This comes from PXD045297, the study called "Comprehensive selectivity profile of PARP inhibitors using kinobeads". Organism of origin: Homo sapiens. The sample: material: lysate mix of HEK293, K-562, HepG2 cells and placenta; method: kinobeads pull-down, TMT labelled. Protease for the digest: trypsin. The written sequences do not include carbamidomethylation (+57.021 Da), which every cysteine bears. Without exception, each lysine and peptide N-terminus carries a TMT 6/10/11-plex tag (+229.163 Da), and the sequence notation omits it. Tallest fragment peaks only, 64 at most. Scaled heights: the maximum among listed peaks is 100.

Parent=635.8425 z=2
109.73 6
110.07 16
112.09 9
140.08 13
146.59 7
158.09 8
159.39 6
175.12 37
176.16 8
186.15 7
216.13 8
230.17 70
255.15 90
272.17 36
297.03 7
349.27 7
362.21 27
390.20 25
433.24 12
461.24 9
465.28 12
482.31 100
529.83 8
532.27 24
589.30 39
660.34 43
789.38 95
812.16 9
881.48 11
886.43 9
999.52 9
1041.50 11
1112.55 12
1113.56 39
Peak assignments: y1 +R at 175.12 | y2 +P at 272.17 | y4 +PL at 482.31 | y9 at 881.48 | b1 +C at 390.20 | b2 +A at 461.24 | b3 +A at 532.27 | b4 +G at 589.30 | b5 +A at 660.34 | b6 +E at 789.38 | b7 +P at 886.43 | b8 +L at 999.52 | y1-NH3 at 158.09 | y2-NH3 at 255.15 | y4-NH3 at 465.28 | a1 at 362.21 | a2 at 433.24 | imm(R-NH3) at 112.09 | intact tag at 230.17
Peptide matches:
1) CAAGAEPLPR [99%]
Modified residues: only the fixed ones
Formula: C51[13C]4H92N15[15N]O16S
Monoisotopic mass: 1269.6702 Da
Intensity explained: 80%
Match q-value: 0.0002
Organism: Homo sapiens
Observed mass: 1269.670 Da